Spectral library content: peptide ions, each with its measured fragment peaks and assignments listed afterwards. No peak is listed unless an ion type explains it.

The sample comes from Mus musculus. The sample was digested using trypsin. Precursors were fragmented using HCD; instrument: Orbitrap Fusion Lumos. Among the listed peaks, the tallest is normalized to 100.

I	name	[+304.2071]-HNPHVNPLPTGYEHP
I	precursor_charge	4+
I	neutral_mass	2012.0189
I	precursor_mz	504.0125
(110.071 13.1) = immonium H
(235.119 12.2) = y2-H2O
(253.130 6.6) = y2
(267.109 5.5) = int(EH)
(278.662 9.5) = b2++
(335.185 15.4) = b6+++
(395.718 36.1) = b4++
(442.274 5.7) = b1
(445.252 16.6) = b5++
(502.274 100.0) = b6++
(556.317 17.9) = b2
(685.295 15.9) = y6-H2O
(703.305 6.4) = y6
(800.359 12.3) = y7
Posterior probability: 0.99

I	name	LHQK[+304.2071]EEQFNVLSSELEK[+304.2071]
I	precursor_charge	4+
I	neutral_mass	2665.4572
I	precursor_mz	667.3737
(102.055 11.9) = immonium E
(110.071 17.3) = immonium H
(120.081 8.8) = immonium F
(217.082 7.0) = int(SE)
(251.151 11.0) = b2
(281.681 10.3) = y2-H2O++
(305.215 14.1) = whole tag
(379.209 6.4) = b3
(451.320 100.0) = y1
(486.927 10.1) = b9+++
(519.951 6.4) = b10+++
(562.354 15.1) = y2-H2O
(580.363 71.5) = y2
(599.331 16.7) = b7++
(672.867 18.1) = b8++
(693.448 31.2) = y3
(729.887 60.0) = b9++
(779.422 64.6) = b10++
(835.964 20.7) = b11++
(914.491 6.7) = b13-NH3++
Posterior probability: 0.99

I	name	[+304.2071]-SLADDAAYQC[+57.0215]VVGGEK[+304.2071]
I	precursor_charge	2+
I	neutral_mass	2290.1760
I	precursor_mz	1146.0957
(305.215 34.7) = whole tag
(364.251 13.8) = a1
(392.247 52.1) = b1
(451.319 48.2) = y1
(477.337 10.5) = a2
(505.331 21.4) = b2
(576.367 16.4) = b3
(580.367 11.9) = y2
(637.385 29.8) = y3
(691.397 42.5) = b4
(694.406 100.0) = y4
(793.473 50.9) = y5
(806.423 90.5) = b5
(877.459 63.7) = b6
(892.543 19.4) = y6
(920.503 11.7) = a7
(948.497 74.5) = b7
(1052.568 26.0) = y7
(1083.561 20.7) = a8
(1111.562 42.3) = b8
(1180.627 13.6) = y8
(1239.611 16.2) = b9
(1371.661 10.3) = a10
(1399.641 18.4) = b10
(1485.767 10.8) = y11
(1498.732 14.5) = b11
Posterior probability: 0.99